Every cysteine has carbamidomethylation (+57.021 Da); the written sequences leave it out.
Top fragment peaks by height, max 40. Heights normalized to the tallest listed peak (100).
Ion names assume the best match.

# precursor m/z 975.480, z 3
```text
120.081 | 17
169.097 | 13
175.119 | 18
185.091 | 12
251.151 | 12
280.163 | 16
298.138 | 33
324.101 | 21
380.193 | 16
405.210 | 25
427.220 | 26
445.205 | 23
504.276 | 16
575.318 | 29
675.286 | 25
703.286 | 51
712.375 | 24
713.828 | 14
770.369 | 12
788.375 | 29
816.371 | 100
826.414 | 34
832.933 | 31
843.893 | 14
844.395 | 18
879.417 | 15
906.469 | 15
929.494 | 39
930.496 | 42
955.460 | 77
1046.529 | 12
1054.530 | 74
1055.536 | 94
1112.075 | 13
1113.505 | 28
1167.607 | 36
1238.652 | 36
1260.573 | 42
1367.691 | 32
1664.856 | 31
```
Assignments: 175.119: y(1) +R | 405.210: y(3) +TE | 504.276: y(4) +V | 575.318: y(5) +A | 712.375: y(6) +H | 826.414: y(7) +N | 955.460: y(8) +E | 1054.530: y(9) +V | 1167.607: y(10) +L | 1238.652: y(11) +A | 1367.691: y(12) +E | 1664.856: y(15) +PSL | 832.933: y(15)(2+) | 906.469: y(16)(2+) +F | 324.101: b(2) +YC | 703.286: b(5) +LEH | 816.371: b(6) +L | 1113.505: b(9) +PAE | 1260.573: b(10) +F | 843.893: b(14)(2+) | 879.417: b(15)(2+) +A | 1046.529: y(19)-17(2+) | 713.828: b(12)-18(2+) | 770.369: b(13)-18(2+) | 788.375: a(6) | 169.097: PA internal | 185.091: PS internal | 251.151: HL internal | 298.138: PAE internal | 380.193: LEH internal | 427.220: PSLE internal | 445.205: PAEF internal | 120.081: Imm-F | 844.395: b(14)(2+) iso1 | 1055.536: y(9) iso1
Likeliest peptide: YCLEHLPAEFPSLEALVENHAVTER - secure, 99%
Modified residues: only the fixed ones | Theoretical neutral mass: 2923.4174 Da | Bonds covered: 16 of 24 | Neutral mass: 2923.418 Da | Residues whose order the peaks leave open: Y1-C2, L3-H5, P7-E9, P11-L13, T23-E24

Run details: The sample: run type: standard. Fragmentation was carried out by HCD. Sample: chemically synthesised peptides.